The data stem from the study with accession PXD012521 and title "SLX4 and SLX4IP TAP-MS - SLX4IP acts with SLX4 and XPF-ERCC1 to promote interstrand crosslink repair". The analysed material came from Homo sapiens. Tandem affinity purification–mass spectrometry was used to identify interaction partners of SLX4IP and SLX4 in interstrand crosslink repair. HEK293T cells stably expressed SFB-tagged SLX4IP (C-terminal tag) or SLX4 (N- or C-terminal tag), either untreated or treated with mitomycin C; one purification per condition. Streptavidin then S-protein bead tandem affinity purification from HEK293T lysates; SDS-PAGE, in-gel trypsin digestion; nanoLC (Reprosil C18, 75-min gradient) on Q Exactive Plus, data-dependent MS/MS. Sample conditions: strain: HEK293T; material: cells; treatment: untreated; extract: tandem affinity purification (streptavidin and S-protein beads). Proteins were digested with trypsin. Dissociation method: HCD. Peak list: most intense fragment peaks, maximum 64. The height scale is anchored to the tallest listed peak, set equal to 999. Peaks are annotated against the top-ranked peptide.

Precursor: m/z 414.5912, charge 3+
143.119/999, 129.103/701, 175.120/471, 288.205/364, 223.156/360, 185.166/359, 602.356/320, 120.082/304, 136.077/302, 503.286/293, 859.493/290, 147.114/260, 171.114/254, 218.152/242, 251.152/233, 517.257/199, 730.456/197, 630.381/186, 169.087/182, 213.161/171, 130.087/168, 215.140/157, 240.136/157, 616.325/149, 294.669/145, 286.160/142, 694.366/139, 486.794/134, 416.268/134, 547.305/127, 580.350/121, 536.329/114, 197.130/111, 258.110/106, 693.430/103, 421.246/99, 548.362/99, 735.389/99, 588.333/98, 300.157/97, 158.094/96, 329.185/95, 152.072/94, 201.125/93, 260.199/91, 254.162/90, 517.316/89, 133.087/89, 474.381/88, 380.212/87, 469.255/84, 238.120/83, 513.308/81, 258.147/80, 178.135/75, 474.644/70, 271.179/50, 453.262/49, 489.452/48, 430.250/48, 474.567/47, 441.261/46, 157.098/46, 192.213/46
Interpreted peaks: {"147.11": "y1", "218.15": "y2", "503.29": "y5", "602.36": "y6", "730.46": "y7", "859.49": "y8", "430.25": "y8++", "486.79": "y9++", "536.33": "y10++", "171.11": "b2", "129.10": "y1-H2O", "130.09": "y1-NH3", "201.13": "y2-NH3", "329.19": "y3-H2O", "421.25": "y8-H2O++", "143.12": "a2", "300.16": "int VEA"}
Interpretation: GIVLEKVGVEAK, 99%
Mods: none; Molecular formula: C56H100N14O17; Calculated mass: 1240.7391 Da; Precursor mass error: +10.2 ppm; Intensity explained: 40%; Protein match: Small ribosomal subunit protein uS12 (RPS23, P62266); Precursor neutral mass: 1240.752 Da; Order not shown by the fragments: G1-I2, G8-E10